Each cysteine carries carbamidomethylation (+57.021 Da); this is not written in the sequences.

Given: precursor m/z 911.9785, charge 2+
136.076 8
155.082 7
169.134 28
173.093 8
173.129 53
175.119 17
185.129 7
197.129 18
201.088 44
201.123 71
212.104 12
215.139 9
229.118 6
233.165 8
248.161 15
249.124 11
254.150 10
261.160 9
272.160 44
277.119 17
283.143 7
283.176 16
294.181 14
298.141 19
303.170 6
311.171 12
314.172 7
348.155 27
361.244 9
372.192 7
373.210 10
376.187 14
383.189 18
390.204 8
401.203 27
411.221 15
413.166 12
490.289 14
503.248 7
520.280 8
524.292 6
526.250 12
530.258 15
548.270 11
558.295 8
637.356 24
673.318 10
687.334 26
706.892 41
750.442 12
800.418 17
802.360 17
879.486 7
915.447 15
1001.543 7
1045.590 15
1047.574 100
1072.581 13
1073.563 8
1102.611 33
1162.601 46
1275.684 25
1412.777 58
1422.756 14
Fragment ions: int AE-CO = 173.09, a2 = 173.13, int LA = 185.13, int IT-H2O = 197.13, int AE = 201.09, b2 = 201.12, int IT = 215.14, int LD = 229.12, int FL-CO = 233.17, y2 = 248.16, int EF-CO = 249.12, b3-H2O = 254.15, int FL = 261.16, b3 = 272.16, int EF = 277.12, int PAE = 298.14, int LAE = 314.17, int AEF = 348.16, y3 = 361.24, int EFL-H2O = 372.19, a4 = 373.21, int FLD = 376.19, b4-H2O = 383.19, int EFL = 390.20, b4 = 401.20, int PAEI = 411.22, int DPAE = 413.17, y4 = 490.29, a5 = 520.28, y9++ = 524.29, b5-H2O = 530.26, b5 = 548.27, int PAEIF = 558.30, y5 = 637.36, int PAEIFE = 687.33, y6 = 750.44, y7 = 879.49, y9 = 1047.57, y10 = 1162.60, y11 = 1275.68, y12 = 1422.76
Call: SLAEFLDPAEIFEITK
Confidence: near certain
Chemical formula: C85H131N17O27
Intensity explained: 68%
Taxon: Frankia alni
Measured neutral mass: 1821.942 Da

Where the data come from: The sample material stems from Frankia alni ACN14a. Recorded for this sample: strain: ACN14a. The proteins were cleaved with trypsin. Which instrument? Q Exactive.